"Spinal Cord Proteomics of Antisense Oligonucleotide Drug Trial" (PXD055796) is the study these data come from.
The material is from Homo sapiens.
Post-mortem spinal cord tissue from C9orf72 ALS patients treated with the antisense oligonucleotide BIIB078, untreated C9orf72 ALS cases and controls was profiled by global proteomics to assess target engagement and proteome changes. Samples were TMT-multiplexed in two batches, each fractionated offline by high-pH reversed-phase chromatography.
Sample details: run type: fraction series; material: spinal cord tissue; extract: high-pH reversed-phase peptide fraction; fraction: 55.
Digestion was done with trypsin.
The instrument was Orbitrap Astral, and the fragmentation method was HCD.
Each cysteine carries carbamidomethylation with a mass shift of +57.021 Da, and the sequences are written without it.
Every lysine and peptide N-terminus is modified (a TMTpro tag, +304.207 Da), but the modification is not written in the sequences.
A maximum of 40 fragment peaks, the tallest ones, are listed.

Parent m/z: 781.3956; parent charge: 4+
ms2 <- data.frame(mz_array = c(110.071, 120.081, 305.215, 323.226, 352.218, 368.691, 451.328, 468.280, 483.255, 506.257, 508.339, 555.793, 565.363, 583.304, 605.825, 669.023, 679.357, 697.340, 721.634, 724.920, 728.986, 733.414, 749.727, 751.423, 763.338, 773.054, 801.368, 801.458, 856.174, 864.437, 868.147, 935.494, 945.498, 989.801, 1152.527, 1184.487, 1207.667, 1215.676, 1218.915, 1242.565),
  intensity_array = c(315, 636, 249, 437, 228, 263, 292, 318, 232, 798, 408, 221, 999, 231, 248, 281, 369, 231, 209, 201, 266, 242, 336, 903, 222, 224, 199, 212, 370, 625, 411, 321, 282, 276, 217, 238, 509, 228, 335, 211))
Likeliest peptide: ASSEGQFVVLSSSQSEESDLGEGGK
Confidence in the match: very likely
Next best: none found
Formula: C119[13C]14H214N30[15N]4O51
Calculated mass: 3121.5548 Da
Error: -0.5 ppm
Matched intensity: 34%
Cleavages seen: 5 of 24
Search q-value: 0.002
Source protein: DCC-interacting protein 13-alpha (APPL1, Q9UKG1)
Organism: Homo sapiens
Observed mass: 3121.553 Da
Residues whose order the peaks leave open: A1-E4, G5-Q6, F7-L20, G21-E22, G24-K25
Ions assigned:
| m/z | ion |
|---|---|
| 120.081 | immonium F |
| 305.215 | tag ion |
| 508.339 | y(2) |
| 565.363 | y(3) |
| 679.357 | b(4) |
| 697.340 | y(11)-H2O 2+ |
| 733.414 | y(5)-H2O |
| 751.423 | y(5) |
| 864.437 | b(6) |